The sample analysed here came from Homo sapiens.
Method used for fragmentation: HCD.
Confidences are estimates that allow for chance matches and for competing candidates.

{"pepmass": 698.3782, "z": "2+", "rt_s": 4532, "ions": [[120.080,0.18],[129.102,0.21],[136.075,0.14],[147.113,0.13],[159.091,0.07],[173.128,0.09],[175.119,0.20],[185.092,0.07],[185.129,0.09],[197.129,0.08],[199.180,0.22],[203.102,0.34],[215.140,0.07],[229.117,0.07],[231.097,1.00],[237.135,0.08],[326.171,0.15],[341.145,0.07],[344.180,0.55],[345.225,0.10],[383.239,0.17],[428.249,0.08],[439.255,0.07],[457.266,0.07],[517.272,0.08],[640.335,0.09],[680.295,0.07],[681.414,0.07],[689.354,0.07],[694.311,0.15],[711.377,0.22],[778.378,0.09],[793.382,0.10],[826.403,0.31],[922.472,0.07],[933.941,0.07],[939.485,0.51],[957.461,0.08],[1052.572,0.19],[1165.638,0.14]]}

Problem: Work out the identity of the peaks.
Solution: {"y1": 147.11, "y3": 383.24, "y5": 640.34, "y6": 711.38, "y7": 826.40, "y8": 939.49, "y9": 1052.57, "b2": 231.10, "b3": 344.18, "b4": 457.27, "y1-18": 129.10, "b3-18": 326.17, "b4-18": 439.26, "a2": 203.10, "LD internal": 229.12, "HV internal": 237.14}

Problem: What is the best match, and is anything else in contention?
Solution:
  TELILDAQEHVK (confidence 99%)

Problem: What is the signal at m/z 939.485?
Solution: m/z 939.485, ion y8, the last 8 residues (LDAQEHVK), charge 1+.

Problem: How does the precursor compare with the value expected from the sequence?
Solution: Calculated m/z 698.3775 implies an error of +0.9 ppm.

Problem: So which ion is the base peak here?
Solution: Ion b2 is the peak at m/z 231.097: the first 2 residues (TE), charge 1+.

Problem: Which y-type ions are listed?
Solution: y1, y3, y5, y6, y7, y8 and y9.